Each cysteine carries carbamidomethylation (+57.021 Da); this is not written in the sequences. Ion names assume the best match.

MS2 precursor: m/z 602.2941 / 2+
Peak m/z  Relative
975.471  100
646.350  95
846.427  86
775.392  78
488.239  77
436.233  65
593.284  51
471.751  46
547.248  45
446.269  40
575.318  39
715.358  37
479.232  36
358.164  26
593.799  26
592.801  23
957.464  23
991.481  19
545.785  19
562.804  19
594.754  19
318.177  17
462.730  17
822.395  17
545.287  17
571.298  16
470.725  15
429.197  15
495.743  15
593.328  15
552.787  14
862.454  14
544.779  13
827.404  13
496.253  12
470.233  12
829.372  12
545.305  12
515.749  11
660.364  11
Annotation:
  318.177 y3
  358.164 b3
  429.197 b4
  446.269 y4
  479.232 y9-H2O(2+)
  488.239 y9(2+)
  544.779 y10(2+)
  575.318 y5
  593.284 p-H2O(2+)
  646.350 y6
  775.392 y7
  846.427 y8
  957.464 y9-H2O
  975.471 y9
Proposed sequence: DIEAEAEKGNK (0.99)
Mass error: -3.5 ppm | Intensity explained: 56% | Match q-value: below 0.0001

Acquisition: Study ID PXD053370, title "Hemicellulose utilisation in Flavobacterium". Sample organism: Flavobacterium sp. F52. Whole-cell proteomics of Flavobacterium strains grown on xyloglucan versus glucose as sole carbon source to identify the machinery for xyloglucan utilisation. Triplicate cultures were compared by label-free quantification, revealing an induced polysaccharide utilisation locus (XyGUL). Sample details: material: whole cells; medium: minimal A medium with glucose. Proteolysis: trypsin. Acquisition was done on Orbitrap Fusion.